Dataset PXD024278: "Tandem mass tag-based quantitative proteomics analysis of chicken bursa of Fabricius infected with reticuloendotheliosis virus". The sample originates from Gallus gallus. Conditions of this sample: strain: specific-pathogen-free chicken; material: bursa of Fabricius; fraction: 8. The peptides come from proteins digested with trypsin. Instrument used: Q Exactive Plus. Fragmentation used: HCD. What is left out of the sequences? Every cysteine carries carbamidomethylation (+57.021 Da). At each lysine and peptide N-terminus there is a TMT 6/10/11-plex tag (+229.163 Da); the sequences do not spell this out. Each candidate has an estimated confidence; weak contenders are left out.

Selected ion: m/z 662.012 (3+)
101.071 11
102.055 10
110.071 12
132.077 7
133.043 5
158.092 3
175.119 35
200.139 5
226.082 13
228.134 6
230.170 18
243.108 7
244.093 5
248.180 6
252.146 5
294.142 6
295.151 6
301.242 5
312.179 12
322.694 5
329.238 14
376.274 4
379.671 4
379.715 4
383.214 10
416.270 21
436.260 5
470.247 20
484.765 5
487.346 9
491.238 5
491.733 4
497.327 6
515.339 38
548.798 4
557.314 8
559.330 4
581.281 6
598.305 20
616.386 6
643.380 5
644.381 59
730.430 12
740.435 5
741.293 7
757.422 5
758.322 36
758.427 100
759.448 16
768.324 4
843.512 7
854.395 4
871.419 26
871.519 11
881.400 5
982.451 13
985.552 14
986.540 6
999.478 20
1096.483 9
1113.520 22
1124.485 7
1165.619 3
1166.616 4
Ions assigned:
immonium Q 101.071
immonium E 102.055
immonium H 110.071
immonium C(cam) 133.043
y1-NH3 158.092
y1 175.119
internal NI-CO 200.139
internal EN-H2O 226.082
internal NI 228.134
cleaved tag 230.170
internal NQ 243.108
internal EN 244.093
y2-NH3 295.151
a1 301.242
y2 312.179
b1 329.238
y6(2+) 379.671
y3 383.214
b2 416.270
y4 470.247
a3 487.346
y8-H2O(2+) 491.238
y8-NH3(2+) 491.733
b3-H2O 497.327
b3 515.339
y5-NH3 581.281
y5 598.305
a4 616.386
b4 644.381
a5 730.430
b5 758.427
y7-NH3 854.395
y7 871.419
y8-NH3 982.451
b7 985.552
y8 999.478
y9 1113.520
Plausible peptides: {"VSVENINQLCQSAHR": "near certain, 99%"}
Modifications: only the fixed ones
Molecular formula: C79[13C]4H139N26[15N]O27S
Theoretical neutral mass: 1983.0159 Da
Intensity explained: 75%
Backbone bonds with an ion: 14 of 14
Organism: Gallus gallus
Measured neutral mass: 1983.014 Da